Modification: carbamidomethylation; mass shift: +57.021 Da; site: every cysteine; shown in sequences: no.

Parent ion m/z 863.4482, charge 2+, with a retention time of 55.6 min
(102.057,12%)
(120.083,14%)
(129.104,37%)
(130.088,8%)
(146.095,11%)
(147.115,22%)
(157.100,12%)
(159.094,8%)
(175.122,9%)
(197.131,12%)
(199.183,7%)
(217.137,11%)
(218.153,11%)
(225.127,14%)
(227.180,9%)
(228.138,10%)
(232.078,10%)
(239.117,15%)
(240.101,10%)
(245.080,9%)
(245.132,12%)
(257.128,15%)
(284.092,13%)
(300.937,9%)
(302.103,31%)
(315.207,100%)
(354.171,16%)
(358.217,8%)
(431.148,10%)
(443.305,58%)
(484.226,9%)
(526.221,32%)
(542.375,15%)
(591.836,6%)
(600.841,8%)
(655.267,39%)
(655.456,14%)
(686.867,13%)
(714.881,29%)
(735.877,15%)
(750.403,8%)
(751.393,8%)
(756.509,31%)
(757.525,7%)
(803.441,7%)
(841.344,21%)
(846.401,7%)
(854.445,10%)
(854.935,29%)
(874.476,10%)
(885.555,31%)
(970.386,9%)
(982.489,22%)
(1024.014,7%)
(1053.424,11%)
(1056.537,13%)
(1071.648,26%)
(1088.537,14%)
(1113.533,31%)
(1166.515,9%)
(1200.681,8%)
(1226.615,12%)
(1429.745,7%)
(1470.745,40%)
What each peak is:
| m/z | ion |
|---|---|
| 315.207 | y(3) |
| 443.305 | y(4) |
| 655.267 | b(6) |
| 129.104 | y(1)-H2O |
| 526.221 | b(5) |
| 302.103 | internal EGD |
| 756.509 | y(7) |
| 885.555 | y(8) |
| 854.935 | p-NH3 2+ |
| 147.115 | y(1) |
| 841.344 | b(7) |
| 354.171 | b(3) |
| 542.375 | y(5) |
| 655.456 | y(6) |
| 225.127 | b(2) |
| 284.092 | internal EGD-H2O |
| 686.867 | y(12) 2+ |
| 102.057 | immonium E |
| 197.131 | a(2) |
| 218.153 | y(2) |
| 1053.424 | b(9)-H2O |
| 431.148 | internal EGDE |
| 854.445 | p-H2O 2+ |
| 245.080 | internal DE |
| 970.386 | b(8) |
| 1166.515 | b(10)-H2O |
| 751.393 | y(13) 2+ |
| 130.088 | y(1)-NH3 |
| 1200.681 | y(10) |
| 600.841 | y(10) 2+ |
| 159.094 | immonium W |
| 591.836 | y(10)-H2O 2+ |
Hits:
- (pyro)-QLEGDEWETLVKPAK - confident, 99%
PTMs: cyclisation to pyroglutamate on the N-terminus | Elemental formula: C78H120N18O26 | Monoisotopic mass: 1724.8621 Da | Cleavages seen: 12 of 14 | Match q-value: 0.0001 | Taxon: Brochothrix thermosphacta | Residues the ladder does not order: Q1-L2, G4-D5
Further peaks fit a co-eluting peptide: QQPFIMGCYGLGISR/2 at m/z 863.93, with y(1) 175.122, b(2) 257.128, y(9) 982.489, y(10) 1113.533, y(11) 1226.615, y(13) 1470.745

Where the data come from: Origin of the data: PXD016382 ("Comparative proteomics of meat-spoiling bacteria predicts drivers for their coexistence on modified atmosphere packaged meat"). Sample conditions: material: bacterial cells; medium: meat simulation medium; time: exponential growth phase. Peptides were generated by digestion with trypsin. Mass spectrometer: Q Exactive HF-X. Fragmentation method: HCD.